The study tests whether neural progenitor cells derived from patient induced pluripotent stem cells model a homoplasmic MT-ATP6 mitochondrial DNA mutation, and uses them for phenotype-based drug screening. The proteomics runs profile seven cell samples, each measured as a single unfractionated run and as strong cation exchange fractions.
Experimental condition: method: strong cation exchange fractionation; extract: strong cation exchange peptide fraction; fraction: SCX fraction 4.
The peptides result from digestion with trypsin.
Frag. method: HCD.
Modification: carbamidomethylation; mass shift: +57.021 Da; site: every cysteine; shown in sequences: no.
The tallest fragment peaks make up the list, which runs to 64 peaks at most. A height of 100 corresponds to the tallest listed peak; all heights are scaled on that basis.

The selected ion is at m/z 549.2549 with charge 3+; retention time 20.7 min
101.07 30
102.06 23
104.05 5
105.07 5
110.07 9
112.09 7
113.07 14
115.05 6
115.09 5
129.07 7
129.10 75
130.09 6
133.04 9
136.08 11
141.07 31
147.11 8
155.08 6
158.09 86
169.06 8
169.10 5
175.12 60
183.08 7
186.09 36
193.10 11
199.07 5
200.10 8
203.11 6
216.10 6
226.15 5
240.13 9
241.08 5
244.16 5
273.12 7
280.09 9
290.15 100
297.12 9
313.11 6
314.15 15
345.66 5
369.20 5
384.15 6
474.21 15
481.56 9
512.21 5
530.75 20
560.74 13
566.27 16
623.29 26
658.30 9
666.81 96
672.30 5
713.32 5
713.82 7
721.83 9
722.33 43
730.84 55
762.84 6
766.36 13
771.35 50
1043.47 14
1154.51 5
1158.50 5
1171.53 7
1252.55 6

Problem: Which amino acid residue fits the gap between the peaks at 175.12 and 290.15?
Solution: The gap equals 115.03 and corresponds to aspartate (D), which has a residue mass of 115.03.

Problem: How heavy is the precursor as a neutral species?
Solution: Evaluating 3 × (m/z − 1.00728) gives 1644.743 Da.

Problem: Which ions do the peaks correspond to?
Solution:
mz,ion
101.07,immonium Q
102.06,immonium E
112.09,immonium R-NH3
158.09,a2
169.06,b2-NH3
175.12,y1
186.09,b2
200.10,int. AQ
216.10,int. QS
273.12,y2-NH3
290.15,y2
297.12,b3-NH3
314.15,b3
345.66,y5 2+
384.15,b4-NH3
474.21,y7 2+
530.75,y8 2+
566.27,y9 2+
623.29,y10 2+
658.30,y11-NH3 2+
666.81,y11 2+
672.30,y5-H2O
721.83,y12-H2O 2+
722.33,y12-NH3 2+
730.84,y12 2+
766.36,y13 2+
1043.47,y8-NH3

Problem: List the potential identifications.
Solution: {"NAQSNALQEREDDR": "99%"}

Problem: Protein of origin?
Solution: Cation-independent mannose-6-phosphate receptor (IGF2R, P11717), residues 2437 to 2450.